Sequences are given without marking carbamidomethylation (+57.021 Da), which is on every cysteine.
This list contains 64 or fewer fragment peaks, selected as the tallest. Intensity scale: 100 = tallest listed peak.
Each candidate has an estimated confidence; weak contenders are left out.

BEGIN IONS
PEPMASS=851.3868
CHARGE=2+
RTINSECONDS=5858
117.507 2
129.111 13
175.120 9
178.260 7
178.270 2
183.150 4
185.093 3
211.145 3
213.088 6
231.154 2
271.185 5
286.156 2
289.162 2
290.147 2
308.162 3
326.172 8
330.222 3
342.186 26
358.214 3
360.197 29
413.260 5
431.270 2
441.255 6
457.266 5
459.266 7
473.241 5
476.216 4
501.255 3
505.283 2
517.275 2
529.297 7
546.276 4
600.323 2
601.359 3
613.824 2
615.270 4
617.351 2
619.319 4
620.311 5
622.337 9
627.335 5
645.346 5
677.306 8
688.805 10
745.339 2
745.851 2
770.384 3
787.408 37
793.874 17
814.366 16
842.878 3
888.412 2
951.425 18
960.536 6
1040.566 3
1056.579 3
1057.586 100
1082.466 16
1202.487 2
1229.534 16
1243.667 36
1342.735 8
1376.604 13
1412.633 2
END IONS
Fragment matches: y7 (951.425) | y12(2+) (793.874) | y9 (1229.534) | y6 (814.366) | y8 (1082.466) | y10 (1376.604) | y10(2+) (688.805) | y1 (175.120) | b3 (326.172) | y5 (677.306) | b2 (213.088) | b5 (620.311) | b4 (473.241) | y7(2+) (476.216) | y9(2+) (615.270) | int(PIF) (358.214) | a2 (185.093) | b3-H2O (308.162) | prec-NH3(2+) (842.878) | b7 (888.412) | y2 (290.147) | b11 (1412.633) | int(PIFF) (505.283) | y4 (517.275)
Possible sequences:
#1 DPIFFMHHCNIDR (prob. 99%)
Mass error: +2.3 ppm | Protein's organism: Rhizobium etli | Measured neutral mass: 1700.759 Da | Order not fixed by the main ion series: N10-I11

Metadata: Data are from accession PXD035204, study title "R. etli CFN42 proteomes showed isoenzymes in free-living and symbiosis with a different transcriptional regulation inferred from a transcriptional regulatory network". This one is from Rhizobium etli CFN 42. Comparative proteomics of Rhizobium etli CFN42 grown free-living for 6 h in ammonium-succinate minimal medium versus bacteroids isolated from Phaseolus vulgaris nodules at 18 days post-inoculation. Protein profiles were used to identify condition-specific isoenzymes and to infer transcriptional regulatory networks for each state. Recorded for this sample: strain: CFN42; material: bacteroids from root nodules; setting: symbiosis with Phaseolus vulgaris; time: 18 days post-inoculation. Proteins were subjected to digestion with trypsin. Fragmentation: HCD; instrument: LTQ.